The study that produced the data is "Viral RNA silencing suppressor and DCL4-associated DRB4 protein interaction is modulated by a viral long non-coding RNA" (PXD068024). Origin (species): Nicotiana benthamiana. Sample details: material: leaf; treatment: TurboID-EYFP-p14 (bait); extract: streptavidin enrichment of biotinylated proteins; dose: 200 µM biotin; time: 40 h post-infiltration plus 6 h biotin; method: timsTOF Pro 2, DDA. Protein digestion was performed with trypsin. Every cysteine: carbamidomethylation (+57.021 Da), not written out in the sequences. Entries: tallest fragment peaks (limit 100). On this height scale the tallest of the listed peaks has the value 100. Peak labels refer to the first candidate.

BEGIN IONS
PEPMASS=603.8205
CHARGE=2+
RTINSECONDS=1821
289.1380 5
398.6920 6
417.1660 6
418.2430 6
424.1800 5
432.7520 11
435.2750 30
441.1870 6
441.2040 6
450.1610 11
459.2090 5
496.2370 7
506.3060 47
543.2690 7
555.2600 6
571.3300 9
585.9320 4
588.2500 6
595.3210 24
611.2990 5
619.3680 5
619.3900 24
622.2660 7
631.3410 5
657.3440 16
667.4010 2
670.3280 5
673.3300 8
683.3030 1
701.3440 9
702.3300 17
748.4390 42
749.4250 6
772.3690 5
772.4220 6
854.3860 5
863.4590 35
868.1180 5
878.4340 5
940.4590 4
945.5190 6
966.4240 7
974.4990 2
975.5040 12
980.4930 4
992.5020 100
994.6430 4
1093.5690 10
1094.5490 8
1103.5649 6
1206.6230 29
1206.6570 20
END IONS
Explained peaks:
* 435.2750 = y(3) +FIR
* 506.3060 = y(4) +A
* 619.3900 = y(5) +I
* 748.4390 = y(6) +E
* 863.4590 = y(7) +D
* 992.5020 = y(8) +E
* 1093.5690 = y(9) +T
* 459.2090 = b(4)
* 588.2500 = b(5) +E
* 701.3440 = b(6) +I
* 772.3690 = b(7) +A
* 418.2430 = y(3)-NH3
* 974.4990 = y(8)-H2O
* 441.2040 = b(4)-H2O
Top candidate: LTEDEIAFIR - 99%
Modifications: none | Formula: C54H87N13O18 | Share of listed intensity explained: 52% | Residues whose order the peaks leave open: F8-R10